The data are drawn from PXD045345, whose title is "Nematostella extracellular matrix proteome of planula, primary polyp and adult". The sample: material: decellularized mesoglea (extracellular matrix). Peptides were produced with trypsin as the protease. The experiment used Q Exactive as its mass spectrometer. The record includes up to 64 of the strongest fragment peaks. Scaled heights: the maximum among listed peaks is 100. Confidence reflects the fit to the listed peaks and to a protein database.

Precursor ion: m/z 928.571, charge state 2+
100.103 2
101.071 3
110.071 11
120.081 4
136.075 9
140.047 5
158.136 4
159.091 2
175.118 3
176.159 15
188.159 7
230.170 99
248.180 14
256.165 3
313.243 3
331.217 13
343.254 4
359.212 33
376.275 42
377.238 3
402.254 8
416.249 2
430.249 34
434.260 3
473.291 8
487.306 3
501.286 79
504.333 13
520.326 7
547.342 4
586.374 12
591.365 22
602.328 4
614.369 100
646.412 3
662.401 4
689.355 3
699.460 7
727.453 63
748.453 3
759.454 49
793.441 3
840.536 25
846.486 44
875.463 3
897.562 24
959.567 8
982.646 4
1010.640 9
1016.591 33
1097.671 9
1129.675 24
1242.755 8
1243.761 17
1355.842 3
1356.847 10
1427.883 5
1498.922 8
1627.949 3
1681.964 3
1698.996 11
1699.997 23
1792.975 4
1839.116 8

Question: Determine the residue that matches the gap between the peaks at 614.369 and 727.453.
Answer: Measured gap 113.084 versus residue mass 113.084: a match to leucine or isoleucine (L/I).

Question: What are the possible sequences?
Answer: (+229.16)-EAALILGISPASQK(+229.16)
Probability correct: 99%

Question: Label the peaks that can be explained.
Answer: 101.071 imm Q; 230.170 whole tag; 256.165 int(AAL); 331.217 a1; 359.212 b1; 376.275 y1; 402.254 a2; 430.249 b2; 473.291 a3; 487.306 y2-NH3; 501.286 b3; 504.333 y2; 586.374 a4; 591.365 y3; 614.369 b4; 662.401 y4; 699.460 a5; 727.453 b5; 759.454 y5; 840.536 b6; 846.486 y6; 897.562 b7; 959.567 y7; 982.646 a8; 1010.640 b8; 1016.591 y8; 1097.671 b9; 1129.675 y9; 1242.755 y10; 1355.842 y11

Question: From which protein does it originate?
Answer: J domain-containing protein (NEMVEDRAFT_v1g139413, A7SZR3), residues 14 to 27.

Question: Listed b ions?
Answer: b1, b2, b3, b4, b5, b6, b7, b8 and b9.

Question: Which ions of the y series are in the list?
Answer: y1, y2, y3, y4, y5, y6, y7, y8, y9, y10 and y11.

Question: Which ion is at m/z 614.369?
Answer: m/z 614.369 = b4; the first 4 residues (EAAL), charge 1+.